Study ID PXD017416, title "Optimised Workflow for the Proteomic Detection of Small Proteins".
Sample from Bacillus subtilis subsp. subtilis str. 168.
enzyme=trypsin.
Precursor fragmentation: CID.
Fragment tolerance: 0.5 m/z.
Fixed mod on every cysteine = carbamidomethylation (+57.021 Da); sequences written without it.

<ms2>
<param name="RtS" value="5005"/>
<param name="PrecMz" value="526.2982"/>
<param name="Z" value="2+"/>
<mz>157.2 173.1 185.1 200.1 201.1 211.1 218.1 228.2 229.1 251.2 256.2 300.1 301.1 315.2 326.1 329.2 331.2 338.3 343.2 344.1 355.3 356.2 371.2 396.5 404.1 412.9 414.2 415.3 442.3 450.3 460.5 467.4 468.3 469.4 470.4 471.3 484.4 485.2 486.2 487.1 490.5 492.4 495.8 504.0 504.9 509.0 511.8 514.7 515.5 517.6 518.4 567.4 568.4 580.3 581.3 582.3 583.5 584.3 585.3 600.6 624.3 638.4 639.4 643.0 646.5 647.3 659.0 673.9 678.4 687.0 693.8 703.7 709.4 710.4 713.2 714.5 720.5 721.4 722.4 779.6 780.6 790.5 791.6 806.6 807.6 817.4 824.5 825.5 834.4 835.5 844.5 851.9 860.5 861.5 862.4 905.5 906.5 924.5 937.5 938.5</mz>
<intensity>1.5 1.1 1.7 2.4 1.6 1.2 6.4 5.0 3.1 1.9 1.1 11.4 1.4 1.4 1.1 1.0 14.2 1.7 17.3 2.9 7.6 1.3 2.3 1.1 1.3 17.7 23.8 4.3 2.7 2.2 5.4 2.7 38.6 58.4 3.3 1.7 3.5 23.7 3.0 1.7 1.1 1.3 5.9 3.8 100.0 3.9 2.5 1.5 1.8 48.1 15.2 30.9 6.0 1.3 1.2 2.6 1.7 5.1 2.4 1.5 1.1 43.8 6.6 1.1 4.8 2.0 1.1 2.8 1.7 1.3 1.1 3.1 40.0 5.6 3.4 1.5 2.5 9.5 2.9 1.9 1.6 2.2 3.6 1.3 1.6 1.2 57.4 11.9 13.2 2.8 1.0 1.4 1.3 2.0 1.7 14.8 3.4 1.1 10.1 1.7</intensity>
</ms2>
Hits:
* (carb)-ALDAAVHLAK 0.75
* another sequence or form 0.25
Neutral mass: 1050.582 Da
Peaks accounted for:
mz,ion
218.1,y2
331.2,y3
468.3,y4
567.4,y5
638.4,y6
709.4,y7
355.3,y7 2+
824.5,y8
412.9,y8 2+
937.5,y9
469.4,y9 2+
228.2,b2
343.2,b3
414.2,b4
485.2,b5
584.3,b6
721.4,b7
834.4,b8
905.5,b9
450.3,y4-H2O
517.6,p-H2O 2+
415.3,b4 M+1
486.2,b5 M+1
568.4,y5 M+1
585.3,b6 M+1
639.4,y6 M+1
710.4,y7 M+1
722.4,b7 M+1
825.5,y8 M+1
835.5,b8 M+1
906.5,b9 M+1
938.5,y9 M+1